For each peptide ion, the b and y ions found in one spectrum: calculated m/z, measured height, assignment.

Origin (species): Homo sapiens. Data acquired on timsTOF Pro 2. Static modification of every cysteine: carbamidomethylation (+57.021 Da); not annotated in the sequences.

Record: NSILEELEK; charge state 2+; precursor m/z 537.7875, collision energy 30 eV
'202.0822','19' <b2>; '315.1663','13' <b3>; '389.2395','20' <y3>; '518.2820','22' <y4>; '647.3246','60' <y5>; '760.4087','100' <y6>
'873.4928','49' <y7>; '960.5248','16' <y8>

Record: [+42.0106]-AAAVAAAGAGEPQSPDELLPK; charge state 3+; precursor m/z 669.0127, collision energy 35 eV
'256.1292','50' <b3>; '355.1976','37' <b4>; '357.2496','39' <y3>; '426.2347','100' <b5>; '497.2718','44' <b6>; '562.3033','92' <y10++>
'568.3090','33' <b7>; '625.3304','32' <b8>; '696.3675','48' <b9>; '719.3646','42' <y14++>; '753.3890','30' <b10>; '790.4017','35' <y16++>
'811.4560','8' <y7>; '898.4880','58' <y8>; '1026.5466','9' <y9>; '1123.5994','38' <y10>; '1309.6635','22' <y12>

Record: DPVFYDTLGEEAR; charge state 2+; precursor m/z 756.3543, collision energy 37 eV
'213.0870','31' <b2>; '312.1554','100' <b3>; '459.2238','60' <b4>; '504.2412','38' <y4>; '561.2627','31' <y5>; '674.3468','32' <y6>
'737.3141','27' <b6>; '775.3945','26' <y7>; '890.4214','20' <y8>; '1008.4673','31' <b9>; '1053.4847','31' <y9>; '1200.5531','27' <y10>
'1299.6216','23' <y11>; '1337.5896','13' <b12>

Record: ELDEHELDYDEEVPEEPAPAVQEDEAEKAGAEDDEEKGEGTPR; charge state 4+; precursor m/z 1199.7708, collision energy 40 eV
'759.2994','100' <b12++>; '808.8336','84' <b13++>; '866.3890','63' <b7>; '986.4025','70' <b16++>; '1259.5062','53' <b10>; '1329.0941','45' <y25++>
'1413.1390','56' <y27++>; '1616.6599','51' <b13>

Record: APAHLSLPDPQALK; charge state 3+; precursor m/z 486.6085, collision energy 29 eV
'278.6763','82' <y5++>; '377.1932','72' <b4>; '384.7162','100' <y7++>; '459.2926','42' <y4>; '490.2773','58' <b5>; '556.3453','61' <y5>
'564.2958','96' <b11++>; '577.3093','100' <b6>; '645.3643','83' <y12++>; '671.3723','49' <y6>; '690.3933','89' <b7>; '768.4250','36' <y7>
'881.5091','70' <y8>; '902.4730','39' <b9>; '968.5411','34' <y9>; '999.5258','75' <b10>; '1198.6215','16' <b12>

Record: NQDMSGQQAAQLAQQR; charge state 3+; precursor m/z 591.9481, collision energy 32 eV
'243.1088','5' <b2>; '303.1775','16' <y2>; '358.1357','22' <b3>; '407.7301','23' <y7++>; '431.2361','29' <y3>; '489.1762','27' <b4>
'502.2732','100' <y4>; '507.2780','13' <y9++>; '576.2083','14' <b5>; '615.3573','45' <y5>; '633.2297','39' <b6>; '743.4159','46' <y6>
'761.2883','38' <b7>; '766.3677','20' <y14++>; '814.4530','30' <y7>; '885.4901','16' <y8>; '889.3469','27' <b8>; '960.3840','26' <b9>
'1031.4211','9' <b10>; '1159.4796','7' <b11>

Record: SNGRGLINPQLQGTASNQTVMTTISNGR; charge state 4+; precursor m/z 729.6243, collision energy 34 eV
'647.3471','100' <y6>; '704.8461','21' <y13++>; '748.3948','99' <y7>; '812.4373','34' <b8>; '879.4353','64' <y8>

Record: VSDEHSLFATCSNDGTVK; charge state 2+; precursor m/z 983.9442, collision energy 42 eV
'404.2504','84' <y4>; '768.3522','74' <b7>; '986.4578','93' <b9>; '1052.4677','100' <y10>; '1199.5361','83' <y11>

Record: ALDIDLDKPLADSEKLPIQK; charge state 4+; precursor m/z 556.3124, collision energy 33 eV
'388.2554','42' <y3>; '485.3082','100' <y4>; '598.3923','36' <y5>; '669.8850','65' <y12++>; '726.4872','40' <y6>; '733.9325','68' <y13++>
'791.4460','38' <y14++>; '847.9880','22' <y15++>; '855.5298','66' <y7>; '905.5015','63' <y16++>; '1128.6259','27' <y10>